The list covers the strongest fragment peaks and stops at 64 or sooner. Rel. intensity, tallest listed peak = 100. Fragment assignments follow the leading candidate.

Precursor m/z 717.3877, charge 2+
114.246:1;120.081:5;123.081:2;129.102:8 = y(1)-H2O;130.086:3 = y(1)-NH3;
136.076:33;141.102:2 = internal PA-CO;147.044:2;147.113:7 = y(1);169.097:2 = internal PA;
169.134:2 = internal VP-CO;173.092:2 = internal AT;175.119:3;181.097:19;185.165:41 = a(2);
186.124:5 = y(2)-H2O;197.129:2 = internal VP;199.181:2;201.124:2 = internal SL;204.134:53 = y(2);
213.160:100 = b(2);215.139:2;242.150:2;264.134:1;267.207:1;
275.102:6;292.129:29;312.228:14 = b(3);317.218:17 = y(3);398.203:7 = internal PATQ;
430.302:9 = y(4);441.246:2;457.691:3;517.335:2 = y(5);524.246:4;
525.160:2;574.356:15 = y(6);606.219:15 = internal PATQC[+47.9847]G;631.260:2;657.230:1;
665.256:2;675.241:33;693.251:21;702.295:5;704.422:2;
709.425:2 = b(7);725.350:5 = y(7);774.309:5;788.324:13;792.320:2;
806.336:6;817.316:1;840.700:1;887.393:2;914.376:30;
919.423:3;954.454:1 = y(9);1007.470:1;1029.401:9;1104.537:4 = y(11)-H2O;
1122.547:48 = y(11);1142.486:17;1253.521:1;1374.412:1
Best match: LVVPATQC[+47.9847]GSLIGK, 90%
PTMs: trioxidation on C8
Elemental formula: C61H108N16O21S
Calculated monoisotopic mass: 1432.7596 Da
Precursor error: +0.9 ppm
Bonds covered: 10 of 13
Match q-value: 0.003
Protein match: Poly(rC)-binding protein 1 (PCBP1, Q15365)
Measured neutral mass: 1432.761 Da
Residues whose order the peaks leave open: L1-V2, P4-A5, T6-Q7

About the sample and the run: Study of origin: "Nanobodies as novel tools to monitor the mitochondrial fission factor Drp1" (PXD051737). The biological source of the sample is Homo sapiens. Recorded for this sample: strain: HEK293; material: cell lysate pull-down (bound fraction); extract: nanotrap immunoprecipitation. Digestion enzyme: trypsin. Source instrument: Q Exactive HF. Note that fragments of known charge are reported as if singly charged.